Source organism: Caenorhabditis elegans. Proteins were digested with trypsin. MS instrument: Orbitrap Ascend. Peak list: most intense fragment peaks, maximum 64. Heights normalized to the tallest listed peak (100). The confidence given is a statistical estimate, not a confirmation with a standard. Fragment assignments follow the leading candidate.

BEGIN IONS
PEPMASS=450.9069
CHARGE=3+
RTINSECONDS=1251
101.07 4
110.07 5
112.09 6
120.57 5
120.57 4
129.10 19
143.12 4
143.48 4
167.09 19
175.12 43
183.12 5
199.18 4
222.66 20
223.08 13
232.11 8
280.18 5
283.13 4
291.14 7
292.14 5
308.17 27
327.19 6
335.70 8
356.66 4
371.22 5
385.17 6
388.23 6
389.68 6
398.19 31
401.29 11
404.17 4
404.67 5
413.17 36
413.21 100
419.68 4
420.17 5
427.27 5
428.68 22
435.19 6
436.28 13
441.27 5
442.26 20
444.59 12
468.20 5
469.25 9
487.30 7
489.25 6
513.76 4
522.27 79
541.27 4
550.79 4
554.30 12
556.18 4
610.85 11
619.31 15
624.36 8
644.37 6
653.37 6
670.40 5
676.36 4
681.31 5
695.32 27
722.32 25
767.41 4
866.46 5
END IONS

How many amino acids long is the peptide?
10 residues long.

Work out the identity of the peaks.
y1 +R at 175.12 | y3²⁺ +IR at 222.66 | y5 +PE at 670.40 | y5²⁺ at 335.70 | y7²⁺ +VN at 442.26 | y8²⁺ +C[Carbamidomethyl] at 522.27 | y9²⁺ +H[Carbamidomethyl] at 619.31 | y9³⁺ at 413.21 | b2 +IH[Carbamidomethyl] at 308.17 | b3 +C[Carbamidomethyl] at 468.20 | b5 +VN at 681.31 | b6²⁺ +P at 389.68 | y3-NH3 at 427.27 | y5-NH3 at 653.37 | y5-NH3²⁺ at 327.19 | y6-NH3 at 767.41 | y8-NH3²⁺ at 513.76 | a2 at 280.18 | imm H at 110.07 | imm R-NH3 at 112.09

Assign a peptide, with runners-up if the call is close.
IH[Carbamidomethyl]C[Carbamidomethyl]VNPEIRR
Reliability: 85%